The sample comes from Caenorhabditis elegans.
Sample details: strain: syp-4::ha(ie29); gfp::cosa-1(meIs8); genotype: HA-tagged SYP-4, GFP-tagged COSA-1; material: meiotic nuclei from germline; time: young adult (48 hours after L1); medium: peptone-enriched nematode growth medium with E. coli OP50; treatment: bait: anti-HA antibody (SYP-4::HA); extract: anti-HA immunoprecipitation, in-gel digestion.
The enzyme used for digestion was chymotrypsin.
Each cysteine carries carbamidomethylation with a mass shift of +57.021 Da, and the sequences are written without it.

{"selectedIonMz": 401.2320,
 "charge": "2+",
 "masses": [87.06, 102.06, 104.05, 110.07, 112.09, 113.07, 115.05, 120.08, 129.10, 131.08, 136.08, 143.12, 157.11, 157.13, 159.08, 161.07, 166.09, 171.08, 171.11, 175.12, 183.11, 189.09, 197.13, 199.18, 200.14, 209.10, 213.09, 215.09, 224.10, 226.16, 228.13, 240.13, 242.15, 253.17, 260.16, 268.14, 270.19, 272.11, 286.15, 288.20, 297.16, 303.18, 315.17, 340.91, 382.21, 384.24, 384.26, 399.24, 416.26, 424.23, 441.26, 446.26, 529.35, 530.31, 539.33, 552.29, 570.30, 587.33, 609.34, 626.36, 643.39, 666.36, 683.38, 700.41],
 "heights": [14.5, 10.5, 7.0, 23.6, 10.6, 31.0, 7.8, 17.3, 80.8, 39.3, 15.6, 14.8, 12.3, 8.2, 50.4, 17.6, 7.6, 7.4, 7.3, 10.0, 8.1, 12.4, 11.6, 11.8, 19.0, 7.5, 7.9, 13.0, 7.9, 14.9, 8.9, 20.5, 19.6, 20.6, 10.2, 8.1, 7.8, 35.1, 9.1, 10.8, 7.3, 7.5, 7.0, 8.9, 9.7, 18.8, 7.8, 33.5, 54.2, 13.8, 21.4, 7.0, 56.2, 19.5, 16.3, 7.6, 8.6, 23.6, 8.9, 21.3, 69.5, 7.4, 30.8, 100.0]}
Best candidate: TGNLRQL
ID confidence: confident, 99%
Chemical formula: C33H60N12O11 | Theoretical neutral mass: 800.4505 Da | Matched intensity: 45% | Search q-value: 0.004 | Observed mass: 800.449 Da | Stretches of unproven order: Q6-L7
Identified fragments:
87.06: imm N
112.09: imm R-NH3
131.08: a2
159.08: b2
242.15: y2-H2O
260.16: y2
384.24: internal NLR
399.24: y3-NH3
416.26: y3
441.26: internal GNLR
529.35: y4
626.36: y5-NH3
643.39: y5
683.38: y6-NH3
700.41: y6